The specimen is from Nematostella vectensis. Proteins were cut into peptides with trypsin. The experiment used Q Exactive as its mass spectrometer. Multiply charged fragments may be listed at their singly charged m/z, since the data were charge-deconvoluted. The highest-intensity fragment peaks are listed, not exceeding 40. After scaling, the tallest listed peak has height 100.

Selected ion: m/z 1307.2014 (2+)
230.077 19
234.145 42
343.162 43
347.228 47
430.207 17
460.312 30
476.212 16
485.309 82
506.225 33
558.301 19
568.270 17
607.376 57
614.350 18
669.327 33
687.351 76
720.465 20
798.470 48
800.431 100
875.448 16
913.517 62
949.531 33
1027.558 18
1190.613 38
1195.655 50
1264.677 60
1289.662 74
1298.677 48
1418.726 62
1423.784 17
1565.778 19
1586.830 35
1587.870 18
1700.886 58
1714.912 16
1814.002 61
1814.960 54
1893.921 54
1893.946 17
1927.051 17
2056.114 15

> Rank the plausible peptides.
AGGPFKEILNYDIFVNDIFLLSK
How sure: confident
Other possibilities: -

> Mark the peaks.
b8 (800.431), b7 (687.351), b13 (1418.726), b9 (913.517), y14 (1700.886), y5 (607.376), y10 (1195.655), parent-NH3^2+ (1298.677), y3 (347.228), int. NDI (343.162), y2 (234.145), b11 (1190.613), y13 (1586.830), b7-H2O (669.327), int. LNYD (506.225), y8 (949.531), y4 (460.312), y6 (720.465), b6 (558.301), int. ND (230.077), b14 (1565.778), b10 (1027.558), y16 (1927.051), b17 (1893.946), b5 (430.207), y12 (1423.784), int. FVND (476.212), y17 (2056.114)

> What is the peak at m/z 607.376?
The ion observed at m/z 607.376 is y5. It represents the last 5 residues (FLLSK), charge 1+.